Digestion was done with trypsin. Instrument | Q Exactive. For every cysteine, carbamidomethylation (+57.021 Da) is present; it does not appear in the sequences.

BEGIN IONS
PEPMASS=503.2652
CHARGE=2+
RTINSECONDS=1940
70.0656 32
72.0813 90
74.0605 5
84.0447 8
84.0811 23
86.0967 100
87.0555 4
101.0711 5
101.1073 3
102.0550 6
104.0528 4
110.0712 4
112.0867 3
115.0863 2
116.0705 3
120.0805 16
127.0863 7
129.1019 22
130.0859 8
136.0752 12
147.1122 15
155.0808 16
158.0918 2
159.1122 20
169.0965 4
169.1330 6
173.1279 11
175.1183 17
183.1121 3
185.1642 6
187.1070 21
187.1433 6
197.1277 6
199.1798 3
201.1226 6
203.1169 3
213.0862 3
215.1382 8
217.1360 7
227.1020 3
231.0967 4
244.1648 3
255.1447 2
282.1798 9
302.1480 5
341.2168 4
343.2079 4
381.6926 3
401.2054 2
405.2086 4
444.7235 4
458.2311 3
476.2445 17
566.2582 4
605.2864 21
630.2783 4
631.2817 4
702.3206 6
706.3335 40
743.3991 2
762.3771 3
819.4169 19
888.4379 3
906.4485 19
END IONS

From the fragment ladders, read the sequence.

The neutral mass is 1004.516 Da for the 2+ precursor at m/z 503.2652.

The y series is read from the C-terminus and starts from water plus a proton (19.018):
y1 175.1183: +156.1005 = R
y3 405.2086: +230.0903 = maybe E + T, or M + V; order not shown
y4 476.2445: +71.0359 = A
y5 605.2864: +129.0419 = E
y6 706.3335: +101.0471 = T
y7 819.4169: +113.0834 = L/I
y8 906.4485: +87.0316 = S
Delta (MH+ - last y): 99.07 = V

The steps fix VSLTEA[230.0903]R, where a mass stands for residues that they leave open. Read L as L or I.

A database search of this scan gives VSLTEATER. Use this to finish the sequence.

230.0903: TE, 230.090 by calculation
Calculated mass 1004.514 Da; observed 1004.516 Da.

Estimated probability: 0.99
Annotation:
L/I immonium: 86.0967
V immonium: 72.0813
y6: 706.3335
y5: 605.2864
b2: 187.1070
a2: 159.1122
y7: 819.4169
y8: 906.4485
y1: 175.1183
y4: 476.2445
int(SL-CO): 173.1279
b3-H2O: 282.1798
int(LT): 215.1382
E-H2O immonium: 84.0447
E immonium: 102.0550
int(LT-CO): 187.1433
int(SL): 201.1226
int(LT-H2O): 197.1277
T immonium: 74.0605
int(TE): 231.0967
y8-H2O²⁺: 444.7235
y3: 405.2086
b2-H2O: 169.0965
y8-H2O: 888.4379
R-NH3 immonium: 112.0867
int(SL-H2O): 183.1121
y4-H2O: 458.2311
int(TE-H2O): 213.0862
y1-NH3: 158.0918
y7-H2O²⁺: 401.2054